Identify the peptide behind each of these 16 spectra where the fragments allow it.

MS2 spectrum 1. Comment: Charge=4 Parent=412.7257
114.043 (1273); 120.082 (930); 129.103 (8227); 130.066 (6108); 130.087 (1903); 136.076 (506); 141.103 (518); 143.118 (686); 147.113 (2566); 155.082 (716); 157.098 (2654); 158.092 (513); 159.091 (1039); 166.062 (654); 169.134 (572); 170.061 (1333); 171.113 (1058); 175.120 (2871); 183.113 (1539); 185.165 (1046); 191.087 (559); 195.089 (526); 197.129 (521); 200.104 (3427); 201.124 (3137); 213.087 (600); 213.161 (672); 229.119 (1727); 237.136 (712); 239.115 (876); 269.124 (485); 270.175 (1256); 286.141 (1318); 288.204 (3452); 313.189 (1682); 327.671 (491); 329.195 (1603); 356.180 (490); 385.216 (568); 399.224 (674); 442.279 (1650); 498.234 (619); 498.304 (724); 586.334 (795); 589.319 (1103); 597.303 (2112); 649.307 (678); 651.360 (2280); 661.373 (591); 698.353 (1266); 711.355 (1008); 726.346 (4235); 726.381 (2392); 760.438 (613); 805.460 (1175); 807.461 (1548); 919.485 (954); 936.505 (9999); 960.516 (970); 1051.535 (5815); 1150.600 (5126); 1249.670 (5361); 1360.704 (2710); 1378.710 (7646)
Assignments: y1 +R at 175.120 | y2 +L at 288.204 | y5 +PHE at 651.360 | y6 +R at 807.461 | y7 +E at 936.505 | y8 +D at 1051.535 | y9 +V at 1150.600 | y10 +V at 1249.670 | y11 +E at 1378.710 | b2 +LG at 171.113 | b4 +VE at 399.224 | y1-17 at 158.092 | y7-17 at 919.485 | a2 at 143.118 | int(GV-28) at 129.103 | int(GV) at 157.098 | int(VE-28) at 201.124 | int(VE) at 229.119 | int(GVE) at 286.141 | int(DERP) at 498.234
Peptide: LGVEVVDERPHELR
Conf.: firm, 99%
Mods: none
Monoisotopic mass: 1646.8740 Da
Bond coverage: 10 of 13

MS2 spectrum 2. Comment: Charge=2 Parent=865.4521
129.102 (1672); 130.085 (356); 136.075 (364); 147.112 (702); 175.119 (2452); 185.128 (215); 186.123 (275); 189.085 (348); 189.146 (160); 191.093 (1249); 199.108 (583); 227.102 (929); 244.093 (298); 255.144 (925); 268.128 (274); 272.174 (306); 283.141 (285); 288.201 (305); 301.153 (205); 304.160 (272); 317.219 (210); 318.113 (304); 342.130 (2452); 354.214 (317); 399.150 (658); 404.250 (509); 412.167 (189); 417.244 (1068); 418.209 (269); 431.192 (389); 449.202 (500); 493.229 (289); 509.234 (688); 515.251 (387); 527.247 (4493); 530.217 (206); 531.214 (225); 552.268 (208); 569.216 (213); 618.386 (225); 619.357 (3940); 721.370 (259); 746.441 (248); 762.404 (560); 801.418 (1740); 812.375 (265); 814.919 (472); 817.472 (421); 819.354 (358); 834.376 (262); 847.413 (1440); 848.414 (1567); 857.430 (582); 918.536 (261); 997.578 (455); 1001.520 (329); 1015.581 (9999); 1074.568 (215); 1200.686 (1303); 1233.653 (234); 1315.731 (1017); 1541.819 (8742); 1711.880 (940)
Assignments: y1 +K at 147.112 | y3 +GL at 317.219 | y4 +S at 404.250 | y6 +TL at 618.386 | y7 +Q at 746.441 | y8 +A at 817.472 | y9 +T at 918.536 | y10 +P at 1015.581 | y12 +GK at 1200.686 | y13 +D at 1315.731 | y15 +PE at 1541.819 | y16^2 +S at 814.919 | b2 +TS at 189.085 | b5 +PED at 530.217 | b8 +GKP at 812.375 | y1-18 at 129.102 | y1-17 at 130.085 | y10-18 at 997.578 | y15-18^2 at 762.404 | b3-18 at 268.128 | b6-18 at 569.216 | int(GK) at 186.123 | int(PT) at 199.108 | int(PE) at 227.102 | int(DGK) at 301.153 | int(PED) at 342.130 | int(PEDG) at 399.150 | int(PEDGK) at 527.247
Peptide: TSPEDGKPTAQTLSGLK
Conf.: firm, 99%
Mods: none
Monoisotopic mass: 1728.8894 Da
Bond coverage: 12 of 16

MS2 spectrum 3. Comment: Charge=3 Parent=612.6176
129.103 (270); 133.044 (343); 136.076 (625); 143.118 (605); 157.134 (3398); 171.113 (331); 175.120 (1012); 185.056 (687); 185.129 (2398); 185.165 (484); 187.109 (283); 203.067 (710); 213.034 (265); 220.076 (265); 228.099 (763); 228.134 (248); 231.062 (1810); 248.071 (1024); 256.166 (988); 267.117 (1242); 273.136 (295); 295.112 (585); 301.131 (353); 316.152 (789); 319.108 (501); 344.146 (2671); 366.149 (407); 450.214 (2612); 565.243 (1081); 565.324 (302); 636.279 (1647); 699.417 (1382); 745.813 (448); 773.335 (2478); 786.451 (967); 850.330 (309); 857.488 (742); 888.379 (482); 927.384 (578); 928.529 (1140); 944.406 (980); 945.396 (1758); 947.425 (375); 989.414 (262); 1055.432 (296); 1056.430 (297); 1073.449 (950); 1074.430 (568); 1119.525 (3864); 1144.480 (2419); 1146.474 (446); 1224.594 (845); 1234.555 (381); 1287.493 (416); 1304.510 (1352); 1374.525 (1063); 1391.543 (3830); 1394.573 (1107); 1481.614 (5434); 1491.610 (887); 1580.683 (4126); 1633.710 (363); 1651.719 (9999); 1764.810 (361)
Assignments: y1 +R at 175.120 | y6 at 850.330 | y8 +IR at 1119.525 | y9 +D at 1234.555 | y10 +C[Carbamidomethyl] at 1394.573 | y11 +S at 1481.614 | y12 +V at 1580.683 | y13 +A at 1651.719 | y14 +L at 1764.810 | b2 +AL at 185.129 | b3 +A at 256.166 | y7-17 at 989.414 | y13-18 at 1633.710 | a2 at 157.134 | int(AV-28) at 143.118 | int(AV) at 171.113 | int(VS) at 187.109 | int(SC[Carbamidomethyl]-28) at 220.076 | int(SC[Carbamidomethyl]) at 248.071 | Imm-C(cam) at 133.044
Peptide: ALAVSC[Carbamidomethyl]DIREEEQC[Carbamidomethyl]R
Conf.: firm, 99%
Mods: carbamidomethylation on C6 and carbamidomethylation on C14
Monoisotopic mass: 1834.8302 Da
Bond coverage: 9 of 14

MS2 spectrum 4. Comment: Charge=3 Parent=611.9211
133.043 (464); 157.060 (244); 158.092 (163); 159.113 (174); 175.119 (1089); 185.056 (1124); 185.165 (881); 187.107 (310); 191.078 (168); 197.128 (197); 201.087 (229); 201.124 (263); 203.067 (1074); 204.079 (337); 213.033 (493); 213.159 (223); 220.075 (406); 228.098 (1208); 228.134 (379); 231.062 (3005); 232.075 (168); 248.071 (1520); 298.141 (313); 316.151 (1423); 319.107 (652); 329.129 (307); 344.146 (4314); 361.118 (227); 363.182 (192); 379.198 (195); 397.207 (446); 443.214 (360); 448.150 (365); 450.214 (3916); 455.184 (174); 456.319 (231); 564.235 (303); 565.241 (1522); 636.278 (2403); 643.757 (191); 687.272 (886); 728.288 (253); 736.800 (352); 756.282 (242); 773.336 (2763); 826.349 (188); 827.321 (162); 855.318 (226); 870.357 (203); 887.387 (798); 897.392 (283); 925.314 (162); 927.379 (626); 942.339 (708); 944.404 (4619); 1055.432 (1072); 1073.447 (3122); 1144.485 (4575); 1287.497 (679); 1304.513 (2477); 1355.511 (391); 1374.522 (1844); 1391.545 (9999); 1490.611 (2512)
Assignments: y1 +R at 175.119 | y3 +GM at 363.182 | y4 +S at 450.214 | y5 +D at 565.241 | y6 +A at 636.278 | y7 +H at 773.336 | y8 +N at 887.387 | y9 +G at 944.404 | y10 +E at 1073.447 | y11 +A at 1144.485 | y12 +C[Carbamidomethyl] at 1304.513 | y13 +S at 1391.545 | y14 +V at 1490.611 | b2 +DD at 231.062 | b3 +L at 344.146 | b4 +V at 443.214 | y1-17 at 158.092 | y8-17 at 870.357 | y9-17 at 927.379 | y10-18 at 1055.432 | y11-17^2 at 564.235 | y12-17 at 1287.497 | y12-18^2 at 643.757 | y13-17 at 1374.522 | y13-18^2 at 687.272 | y14-18^2 at 736.800 | a2 at 203.067 | a3 at 316.151 | int(VS-28) at 159.113 | int(LV-28) at 185.165 | int(VS) at 187.107 | int(AE) at 201.087 | int(C[Carbamidomethyl]A-28) at 204.079 | int(LV) at 213.159 | int(SC[Carbamidomethyl]-28) at 220.075 | int(C[Carbamidomethyl]A) at 232.075 | int(SC[Carbamidomethyl]) at 248.071 | int(SC[Carbamidomethyl]A) at 319.107 | int(C[Carbamidomethyl]AE) at 361.118 | int(SC[Carbamidomethyl]AE) at 448.150 | Imm-C(cam) at 133.043
Peptide: DDLVSC[Carbamidomethyl]AEGNHADSGMR
Conf.: firm, 99%
Mods: carbamidomethylation on C6
Monoisotopic mass: 1832.7418 Da
Bond coverage: 14 of 16

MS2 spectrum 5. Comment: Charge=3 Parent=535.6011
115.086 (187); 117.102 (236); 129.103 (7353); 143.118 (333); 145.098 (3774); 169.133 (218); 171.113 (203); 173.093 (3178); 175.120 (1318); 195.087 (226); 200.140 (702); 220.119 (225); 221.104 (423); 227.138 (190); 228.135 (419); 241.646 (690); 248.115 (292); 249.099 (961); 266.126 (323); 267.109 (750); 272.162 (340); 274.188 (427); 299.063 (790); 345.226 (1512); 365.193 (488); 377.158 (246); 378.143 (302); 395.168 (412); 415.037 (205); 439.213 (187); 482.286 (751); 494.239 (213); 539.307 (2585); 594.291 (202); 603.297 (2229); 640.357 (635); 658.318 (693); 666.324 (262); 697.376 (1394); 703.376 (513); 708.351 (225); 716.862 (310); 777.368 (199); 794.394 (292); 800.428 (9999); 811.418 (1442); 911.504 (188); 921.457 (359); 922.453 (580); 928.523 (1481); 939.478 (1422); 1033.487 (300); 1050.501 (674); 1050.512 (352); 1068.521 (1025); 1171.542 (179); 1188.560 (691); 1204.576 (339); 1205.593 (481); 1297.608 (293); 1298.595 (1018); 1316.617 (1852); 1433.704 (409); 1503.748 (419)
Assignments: y1 +R at 175.120 | y2 +V at 274.188 | y3 +A at 345.226 | y4 +H at 482.286 | y4^2 at 241.646 | y5 +G at 539.307 | y6 +T at 640.357 | y7 +G at 697.376 | y8 +N at 811.418 | y9 +Q at 939.478 | y10 +E at 1068.521 | y11 +H at 1205.593 | y11^2 at 603.297 | y13^2 +VQ at 716.862 | y14 +A at 1503.748 | b2 +TA at 173.093 | b3 +V at 272.162 | b6 +QHE at 666.324 | y9-17 at 922.453 | y10-18 at 1050.512 | y11-17 at 1188.560 | y11-18^2 at 594.291 | y12-17 at 1316.617 | y12-18^2 at 658.318 | y13-17^2 at 708.351 | a2 at 145.098 | int(AV-28) at 143.118 | int(AV) at 171.113 | int(GH) at 195.087 | int(VQ-28) at 200.140 | int(VQ) at 228.135 | int(HE-18) at 249.099 | int(QH) at 266.126 | int(HE) at 267.109 | int(VQH) at 365.193 | int(QHE-18) at 377.158 | int(QHE) at 395.168 | int(VQHE) at 494.239
Peptide: TAVQHEQNGTGHAVR
Conf.: firm, 99%
Mods: none
Monoisotopic mass: 1603.7815 Da
Bond coverage: 14 of 14

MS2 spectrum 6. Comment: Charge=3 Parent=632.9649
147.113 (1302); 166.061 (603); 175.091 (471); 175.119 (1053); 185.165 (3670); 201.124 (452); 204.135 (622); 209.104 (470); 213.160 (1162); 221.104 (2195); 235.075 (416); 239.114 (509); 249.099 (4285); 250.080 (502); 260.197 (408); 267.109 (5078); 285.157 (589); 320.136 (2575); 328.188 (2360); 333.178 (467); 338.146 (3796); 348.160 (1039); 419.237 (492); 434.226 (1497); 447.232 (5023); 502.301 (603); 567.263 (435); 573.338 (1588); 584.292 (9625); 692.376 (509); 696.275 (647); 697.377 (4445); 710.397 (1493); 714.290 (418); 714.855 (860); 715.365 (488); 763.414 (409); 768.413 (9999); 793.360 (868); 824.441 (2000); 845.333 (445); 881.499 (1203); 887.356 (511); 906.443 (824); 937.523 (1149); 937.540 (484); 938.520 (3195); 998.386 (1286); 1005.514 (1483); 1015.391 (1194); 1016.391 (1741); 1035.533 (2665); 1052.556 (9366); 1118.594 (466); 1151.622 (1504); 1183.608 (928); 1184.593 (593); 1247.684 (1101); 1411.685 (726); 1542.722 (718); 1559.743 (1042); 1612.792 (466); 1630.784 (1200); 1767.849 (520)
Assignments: y1 +R at 175.119 | y4 +GNT at 447.232 | y5 +H at 584.292 | y6 +L at 697.377 | y7 +A at 768.413 | y8 +I at 881.499 | y9 +G at 938.520 | y10 +N at 1052.556 | y11 +M at 1183.608 | y14^2 +GST at 714.855 | y15 +M at 1559.743 | y16 +A at 1630.784 | y17 +H at 1767.849 | b2 +EH at 267.109 | b3 +A at 338.146 | b7 at 714.290 | b8 +M at 845.333 | b10 +NG at 1016.391 | y5-17 at 567.263 | y10-17 at 1035.533 | y14-17 at 1411.685 | y15-17 at 1542.722 | b2-18 at 249.099 | b3-18 at 320.136 | b7-18 at 696.275 | b10-18 at 998.386 | a2 at 239.114 | int(HA) at 209.104 | int(NGI) at 285.157
Peptide: EHAMGSTMNGIALHGNTR
Conf.: firm, 99%
Mods: none
Monoisotopic mass: 1895.8730 Da
Bond coverage: 13 of 17

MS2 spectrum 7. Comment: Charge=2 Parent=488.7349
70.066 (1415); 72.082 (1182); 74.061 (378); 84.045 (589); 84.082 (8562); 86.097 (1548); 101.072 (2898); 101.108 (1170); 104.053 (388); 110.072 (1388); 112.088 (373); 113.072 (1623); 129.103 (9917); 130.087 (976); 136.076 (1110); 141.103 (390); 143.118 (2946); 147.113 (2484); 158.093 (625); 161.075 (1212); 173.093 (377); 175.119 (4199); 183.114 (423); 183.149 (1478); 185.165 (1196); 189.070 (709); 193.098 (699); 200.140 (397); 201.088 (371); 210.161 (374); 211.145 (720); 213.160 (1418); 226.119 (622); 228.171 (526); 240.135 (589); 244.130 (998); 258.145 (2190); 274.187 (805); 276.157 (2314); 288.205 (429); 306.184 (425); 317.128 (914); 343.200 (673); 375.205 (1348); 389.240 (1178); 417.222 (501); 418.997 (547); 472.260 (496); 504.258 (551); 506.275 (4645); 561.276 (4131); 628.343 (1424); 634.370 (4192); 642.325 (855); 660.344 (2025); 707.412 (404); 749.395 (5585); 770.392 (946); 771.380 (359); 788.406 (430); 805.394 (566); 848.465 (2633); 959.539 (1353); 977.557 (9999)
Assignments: y1 +R at 175.119 | y4 +GGQ at 417.222 | y5 +S at 504.258 | y6 +G at 561.276 | y7 +V at 660.344 | y8 +Q at 788.406 | b2 +GM at 189.070 | b3 +Q at 317.128 | y1-17 at 158.093 | y8-18 at 770.392 | y8-17 at 771.380 | a2 at 161.075 | Imm-V at 72.082 | Imm-Q-17 at 84.045 | Imm-Q at 101.072 | Imm-M at 104.053 | Imm-R-17 at 112.088
Peptide: GMQVGSGGQR
Conf.: firm, 99%
Mods: none
Monoisotopic mass: 975.4556 Da
Bond coverage: 6 of 9

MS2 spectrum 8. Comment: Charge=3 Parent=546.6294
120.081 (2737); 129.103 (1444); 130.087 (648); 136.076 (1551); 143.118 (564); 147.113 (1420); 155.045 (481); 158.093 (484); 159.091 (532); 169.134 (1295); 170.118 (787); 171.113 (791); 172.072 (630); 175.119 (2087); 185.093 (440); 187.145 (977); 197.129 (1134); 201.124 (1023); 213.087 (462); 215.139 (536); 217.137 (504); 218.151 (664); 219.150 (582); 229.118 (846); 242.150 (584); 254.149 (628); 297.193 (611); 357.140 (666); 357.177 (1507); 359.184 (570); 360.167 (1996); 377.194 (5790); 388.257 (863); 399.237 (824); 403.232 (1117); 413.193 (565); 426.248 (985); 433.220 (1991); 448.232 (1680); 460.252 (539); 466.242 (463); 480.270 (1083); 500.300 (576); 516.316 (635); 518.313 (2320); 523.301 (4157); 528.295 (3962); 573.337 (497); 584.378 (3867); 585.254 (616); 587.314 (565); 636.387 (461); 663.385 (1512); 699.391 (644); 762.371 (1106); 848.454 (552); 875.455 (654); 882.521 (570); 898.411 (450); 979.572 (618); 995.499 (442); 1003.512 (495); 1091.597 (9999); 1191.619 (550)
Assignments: y1 +K at 147.113 | y2 +A at 218.151 | y4 +GL at 388.257 | y6 +PV at 584.378 | b2 +VE at 229.118 | b3 +Q at 357.177 | y1-18 at 129.103 | y1-17 at 130.087 | a2 at 201.124
Peptide: VEQLPSGDLDPVGLAK
Conf.: good, 90%
Mods: none
Monoisotopic mass: 1636.8672 Da
Bond coverage: 6 of 15

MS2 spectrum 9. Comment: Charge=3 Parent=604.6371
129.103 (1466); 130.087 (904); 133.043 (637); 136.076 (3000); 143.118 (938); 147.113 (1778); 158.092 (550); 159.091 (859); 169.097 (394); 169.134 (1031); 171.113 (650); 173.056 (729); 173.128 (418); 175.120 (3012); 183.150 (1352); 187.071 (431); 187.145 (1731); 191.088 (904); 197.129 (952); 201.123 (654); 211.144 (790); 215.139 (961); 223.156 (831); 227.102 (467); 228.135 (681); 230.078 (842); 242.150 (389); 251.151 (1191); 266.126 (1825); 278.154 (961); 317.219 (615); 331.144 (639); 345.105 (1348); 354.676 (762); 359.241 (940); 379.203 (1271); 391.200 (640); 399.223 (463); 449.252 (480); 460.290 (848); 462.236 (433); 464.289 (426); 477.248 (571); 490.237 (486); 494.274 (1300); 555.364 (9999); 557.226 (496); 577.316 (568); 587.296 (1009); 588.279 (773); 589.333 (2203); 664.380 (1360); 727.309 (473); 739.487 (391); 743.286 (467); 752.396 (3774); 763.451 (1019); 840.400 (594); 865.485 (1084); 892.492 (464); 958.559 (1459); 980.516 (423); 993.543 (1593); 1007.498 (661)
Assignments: y1 +R at 175.120 | y3 +IA at 359.241 | y5 +PV at 555.364 | y7 +AL at 739.487 | b2 +VA at 171.113 | b3 +C[Carbamidomethyl] at 331.144 | y1-17 at 158.092 | a2 at 143.118 | Imm-C(cam) at 133.043
Peptide: VAC[Carbamidomethyl]PTQDDADALPVIAR
Conf.: good, 90%
Mods: carbamidomethylation on C3
Monoisotopic mass: 1810.8883 Da
Bond coverage: 6 of 16

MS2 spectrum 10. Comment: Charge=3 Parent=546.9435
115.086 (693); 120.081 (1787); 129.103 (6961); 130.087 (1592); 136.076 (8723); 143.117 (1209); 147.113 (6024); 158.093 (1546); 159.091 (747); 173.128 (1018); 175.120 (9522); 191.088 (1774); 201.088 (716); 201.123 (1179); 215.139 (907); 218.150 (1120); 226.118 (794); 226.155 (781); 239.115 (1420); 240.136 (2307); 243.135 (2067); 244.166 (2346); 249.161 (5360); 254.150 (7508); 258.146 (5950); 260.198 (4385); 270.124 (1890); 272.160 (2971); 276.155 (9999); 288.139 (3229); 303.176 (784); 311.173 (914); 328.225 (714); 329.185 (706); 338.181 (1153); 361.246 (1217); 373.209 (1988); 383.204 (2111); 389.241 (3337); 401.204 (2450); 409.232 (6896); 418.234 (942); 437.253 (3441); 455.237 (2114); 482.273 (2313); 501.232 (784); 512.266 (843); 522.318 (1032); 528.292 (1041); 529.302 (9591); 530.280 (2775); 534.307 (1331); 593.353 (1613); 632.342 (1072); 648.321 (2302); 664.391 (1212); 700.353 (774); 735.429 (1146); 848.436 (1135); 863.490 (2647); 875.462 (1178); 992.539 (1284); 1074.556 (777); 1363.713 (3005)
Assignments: y1 +K at 147.113 | y2 +A at 218.150 | y4 +AE at 418.234 | y6 +TE at 648.321 | y8 +TV at 848.436 | b2 +TH at 239.115 | b3 +V at 338.181 | b4 +V at 437.253 | b5 +P at 534.307 | y1-18 at 129.103 | y1-17 at 130.087 | y2-17 at 201.123 | y3-18 at 329.185 | y4-17 at 401.204 | b10-18 at 1074.556
Peptide: THVVPPC[Carbamidomethyl]TVTEAEAK
Conf.: firm, 99%
Mods: carbamidomethylation on C7
Monoisotopic mass: 1637.8083 Da
Bond coverage: 9 of 14

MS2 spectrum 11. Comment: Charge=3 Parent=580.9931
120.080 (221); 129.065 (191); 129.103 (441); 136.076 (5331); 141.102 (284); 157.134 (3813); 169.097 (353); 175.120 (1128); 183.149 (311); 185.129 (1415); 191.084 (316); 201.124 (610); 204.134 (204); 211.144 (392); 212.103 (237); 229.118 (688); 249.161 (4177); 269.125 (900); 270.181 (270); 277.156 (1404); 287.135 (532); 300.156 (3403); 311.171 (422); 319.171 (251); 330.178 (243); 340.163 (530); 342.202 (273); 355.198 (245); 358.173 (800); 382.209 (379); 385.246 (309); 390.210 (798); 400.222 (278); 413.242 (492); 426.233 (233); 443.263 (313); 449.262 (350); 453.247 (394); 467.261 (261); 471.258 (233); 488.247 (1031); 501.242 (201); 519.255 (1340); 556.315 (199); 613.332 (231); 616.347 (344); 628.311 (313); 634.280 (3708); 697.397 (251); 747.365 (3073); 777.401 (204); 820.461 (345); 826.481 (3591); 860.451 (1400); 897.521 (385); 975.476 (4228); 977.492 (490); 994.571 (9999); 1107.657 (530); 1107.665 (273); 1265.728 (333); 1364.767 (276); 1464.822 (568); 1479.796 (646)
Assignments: y1 +R at 175.120 | y4 +PTD at 488.247 | y5 +K at 616.347 | y7 +PI at 826.481 | y8 +A at 897.521 | y8^2 at 449.262 | y9 +P at 994.571 | y10 +L at 1107.657 | y12 +SA at 1265.728 | y14^2 +GA at 697.397 | y15 +A at 1464.822 | b2 +YL at 277.156 | a2 at 249.161 | int(AG) at 129.065 | int(PA-28) at 141.102 | int(LA-28) at 157.134 | int(PA) at 169.097 | int(LP-28) at 183.149 | int(LA) at 185.129 | int(LP) at 211.144 | int(AGAS) at 287.135 | Imm-Y at 136.076
Peptide: YLAGASALPAPIKPTDR
Conf.: firm, 99%
Mods: none
Monoisotopic mass: 1739.9570 Da
Bond coverage: 10 of 16

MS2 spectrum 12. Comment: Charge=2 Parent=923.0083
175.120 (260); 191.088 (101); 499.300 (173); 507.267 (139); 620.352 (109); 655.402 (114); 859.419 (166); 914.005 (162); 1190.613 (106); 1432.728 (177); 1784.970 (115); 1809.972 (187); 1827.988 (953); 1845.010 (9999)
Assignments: y1 +R at 175.120 | y4 +PNI at 499.300 | y5 +R at 655.402 | b5 at 507.267 | b6 +L at 620.352 | b11 at 1190.613 | p-18^2 at 914.005 | p at 1845.010
Peptide: AQLGHLLEQAERPNIR
Conf.: good, 90%
Mods: none
Monoisotopic mass: 1844.0017 Da
Bond coverage: 5 of 15

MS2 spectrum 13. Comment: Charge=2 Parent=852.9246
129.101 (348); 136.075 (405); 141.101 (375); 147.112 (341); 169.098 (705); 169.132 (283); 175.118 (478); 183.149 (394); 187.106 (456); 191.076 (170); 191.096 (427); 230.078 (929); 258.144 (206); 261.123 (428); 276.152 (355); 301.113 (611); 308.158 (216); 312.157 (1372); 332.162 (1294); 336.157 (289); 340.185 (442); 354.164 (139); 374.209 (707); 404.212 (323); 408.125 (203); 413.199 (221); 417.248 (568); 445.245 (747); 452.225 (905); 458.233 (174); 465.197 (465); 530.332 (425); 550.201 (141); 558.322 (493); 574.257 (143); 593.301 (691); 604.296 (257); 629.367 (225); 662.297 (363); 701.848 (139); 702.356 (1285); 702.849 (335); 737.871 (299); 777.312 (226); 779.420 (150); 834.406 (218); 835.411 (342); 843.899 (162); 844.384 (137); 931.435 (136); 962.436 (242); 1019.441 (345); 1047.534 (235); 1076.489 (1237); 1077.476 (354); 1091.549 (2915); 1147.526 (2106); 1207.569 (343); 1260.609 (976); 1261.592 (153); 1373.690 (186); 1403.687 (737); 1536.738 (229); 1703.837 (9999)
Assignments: y1 +K at 147.112 | y2 +E at 276.152 | y4 +GA at 404.212 | y6 +EE at 662.297 | y7 +D at 777.312 | y9 +GK at 962.436 | y11 +GG at 1076.489 | y12 +A at 1147.526 | y12^2 at 574.257 | y13 +L at 1260.609 | y14 +L at 1373.690 | y15 +Y at 1536.738 | b2 +AP at 169.098 | b3 +Y at 332.162 | b4 +L at 445.245 | b5 +L at 558.322 | b6 +A at 629.367 | y1-18 at 129.101 | y2-18 at 258.144 | a2 at 141.101 | a4 at 417.248 | a5 at 530.332 | int(PYL) at 374.209 | Imm-Y at 136.075
Peptide: APYLLAGGGKDEEGAEK
Conf.: firm, 99%
Mods: none
Monoisotopic mass: 1703.8366 Da
Bond coverage: 11 of 16

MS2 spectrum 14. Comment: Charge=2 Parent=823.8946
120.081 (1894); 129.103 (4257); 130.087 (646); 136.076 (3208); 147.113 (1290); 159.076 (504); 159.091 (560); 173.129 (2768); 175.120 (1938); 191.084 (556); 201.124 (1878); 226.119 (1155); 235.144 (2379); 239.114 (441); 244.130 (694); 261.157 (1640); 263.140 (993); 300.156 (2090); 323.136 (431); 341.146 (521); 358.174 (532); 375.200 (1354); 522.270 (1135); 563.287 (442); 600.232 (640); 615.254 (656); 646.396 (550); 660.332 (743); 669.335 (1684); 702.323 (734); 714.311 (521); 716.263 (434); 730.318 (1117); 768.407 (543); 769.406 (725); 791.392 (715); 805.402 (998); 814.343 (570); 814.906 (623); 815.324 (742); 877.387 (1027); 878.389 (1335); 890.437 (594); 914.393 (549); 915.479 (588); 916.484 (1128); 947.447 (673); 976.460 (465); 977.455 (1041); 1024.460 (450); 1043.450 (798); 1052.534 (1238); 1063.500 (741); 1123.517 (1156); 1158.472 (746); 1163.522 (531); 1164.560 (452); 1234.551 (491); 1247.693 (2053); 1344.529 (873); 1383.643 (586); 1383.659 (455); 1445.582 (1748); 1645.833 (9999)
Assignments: y1 +R at 175.120 | b10 at 947.447 | a2 at 159.076
Peptide: ADGSLATLAM[Oxidation]QGQPDR
Conf.: tentative, 60%

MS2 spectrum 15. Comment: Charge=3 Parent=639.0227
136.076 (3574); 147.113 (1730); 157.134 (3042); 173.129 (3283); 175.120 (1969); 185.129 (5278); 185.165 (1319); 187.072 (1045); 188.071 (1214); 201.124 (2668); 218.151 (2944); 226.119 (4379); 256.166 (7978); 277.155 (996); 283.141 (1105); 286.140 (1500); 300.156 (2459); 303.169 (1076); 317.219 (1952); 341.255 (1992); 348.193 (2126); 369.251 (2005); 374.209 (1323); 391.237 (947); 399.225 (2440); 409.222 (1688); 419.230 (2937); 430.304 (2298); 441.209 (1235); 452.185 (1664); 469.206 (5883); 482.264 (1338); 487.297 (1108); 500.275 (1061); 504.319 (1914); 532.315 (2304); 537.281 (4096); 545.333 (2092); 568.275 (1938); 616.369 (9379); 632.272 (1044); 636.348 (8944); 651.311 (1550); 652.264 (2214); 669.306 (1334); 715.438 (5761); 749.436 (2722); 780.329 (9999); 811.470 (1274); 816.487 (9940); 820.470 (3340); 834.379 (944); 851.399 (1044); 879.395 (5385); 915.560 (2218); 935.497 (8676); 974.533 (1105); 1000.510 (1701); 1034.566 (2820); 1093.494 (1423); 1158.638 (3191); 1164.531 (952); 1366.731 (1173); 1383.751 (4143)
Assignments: y1 +K at 147.113 | y2 +A at 218.151 | y3 +V at 317.219 | y4 +L at 430.304 | y5 +D at 545.333 | y6 +A at 616.369 | y7 +V at 715.438 | y8 +T at 816.487 | y9 +V at 915.560 | y12 +GGE at 1158.638 | y14 +PQ at 1383.751 | b2 +LA at 185.129 | b3 +A at 256.166 | b4 +L at 369.251 | b5 +Y at 532.315 | b10 at 1000.510 | y2-17 at 201.124 | y14-17 at 1366.731 | a2 at 157.134 | a4 at 341.255 | a5 at 504.319 | int(GE) at 187.072 | int(PQ) at 226.119 | int(LY) at 277.155 | int(PQG) at 283.141 | int(GEV) at 286.140 | int(ADL) at 300.156 | int(ALY) at 348.193 | int(LYP) at 374.209 | int(VADL) at 399.225 | int(AALY) at 419.230 | int(PQGGE) at 469.206 | int(PQGGEV) at 568.275 | Imm-Y at 136.076
Peptide: LAALYPQGGEVTVADLVAK
Conf.: firm, 99%
Mods: none
Monoisotopic mass: 1914.0462 Da
Bond coverage: 14 of 18

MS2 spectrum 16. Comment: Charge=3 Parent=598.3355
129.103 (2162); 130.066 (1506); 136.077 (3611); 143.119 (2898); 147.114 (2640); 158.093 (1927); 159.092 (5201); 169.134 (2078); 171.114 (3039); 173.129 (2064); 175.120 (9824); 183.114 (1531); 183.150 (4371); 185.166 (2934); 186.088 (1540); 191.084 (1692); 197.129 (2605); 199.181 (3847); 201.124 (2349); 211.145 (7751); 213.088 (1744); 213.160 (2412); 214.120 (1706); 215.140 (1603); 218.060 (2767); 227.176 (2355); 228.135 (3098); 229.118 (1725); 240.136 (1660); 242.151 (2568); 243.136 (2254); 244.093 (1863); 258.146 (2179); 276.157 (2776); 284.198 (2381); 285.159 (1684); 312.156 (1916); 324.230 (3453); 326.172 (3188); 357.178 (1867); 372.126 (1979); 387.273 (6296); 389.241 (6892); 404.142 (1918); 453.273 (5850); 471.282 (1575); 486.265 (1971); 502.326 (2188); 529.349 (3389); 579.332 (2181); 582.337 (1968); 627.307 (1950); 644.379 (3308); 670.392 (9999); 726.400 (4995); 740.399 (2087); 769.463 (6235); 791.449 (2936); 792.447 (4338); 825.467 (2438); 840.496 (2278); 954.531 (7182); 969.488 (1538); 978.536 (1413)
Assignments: y1 +R at 175.120 | y3 +VI at 387.273 | y6 +APD at 670.392 | y7 +V at 769.463 | y8 +A at 840.496 | y9 +N at 954.531 | b7 at 627.307 | b8 +L at 740.399 | y1-17 at 158.093 | int(AGL) at 242.151 | int(DAG) at 244.093 | int(GLL) at 284.198 | int(VNA) at 285.159 | int(PDV) at 312.156 | int(DAGL) at 357.178
Peptide: AAQDAGLLVNAVAPDVIR
Conf.: good, 90%
Mods: none
Monoisotopic mass: 1791.9843 Da
Bond coverage: 8 of 17

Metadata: The sample was prepared from Streptomyces rimosus subsp. rimosus. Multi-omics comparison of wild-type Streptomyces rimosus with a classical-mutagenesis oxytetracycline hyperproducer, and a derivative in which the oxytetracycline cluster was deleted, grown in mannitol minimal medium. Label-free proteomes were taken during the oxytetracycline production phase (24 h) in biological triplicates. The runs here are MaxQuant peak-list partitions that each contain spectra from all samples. Cleaved with trypsin. Run on Q Exactive HF. These are deconvoluted peaks, so an ion of higher charge, the precursor included, can appear at its 1+ m/z.